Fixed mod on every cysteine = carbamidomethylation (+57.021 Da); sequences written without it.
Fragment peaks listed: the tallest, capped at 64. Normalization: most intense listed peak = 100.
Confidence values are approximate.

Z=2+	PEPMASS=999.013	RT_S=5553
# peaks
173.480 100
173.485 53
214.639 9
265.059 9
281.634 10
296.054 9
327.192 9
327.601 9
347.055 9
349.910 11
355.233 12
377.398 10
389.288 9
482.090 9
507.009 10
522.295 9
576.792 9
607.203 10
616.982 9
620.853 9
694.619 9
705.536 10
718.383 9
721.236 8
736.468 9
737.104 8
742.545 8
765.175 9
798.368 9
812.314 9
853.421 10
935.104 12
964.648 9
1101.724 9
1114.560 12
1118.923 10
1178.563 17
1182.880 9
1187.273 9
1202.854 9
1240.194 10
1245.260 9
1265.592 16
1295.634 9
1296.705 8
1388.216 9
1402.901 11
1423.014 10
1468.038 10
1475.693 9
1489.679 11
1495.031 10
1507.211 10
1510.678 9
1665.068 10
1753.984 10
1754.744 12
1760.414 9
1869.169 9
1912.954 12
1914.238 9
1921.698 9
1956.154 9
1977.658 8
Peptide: VAALLYTSPNNPLGTM[Oxidation]YR
Confidence in the match: 60%
Other contenders: none
Fragment ions: {"y7": 853.42, "y10": 1178.56, "y11": 1265.59, "b4": 355.23, "y10-CH4SO": 1114.56}

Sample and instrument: The sample analysed here came from Chlamydomonas reinhardtii. Sample details: material: soluble secretome of mating gametes; extract: SDS-PAGE gel slice, tryptic digest. Digestion was done with trypsin. Run on Orbitrap Fusion, fragmented with HCD.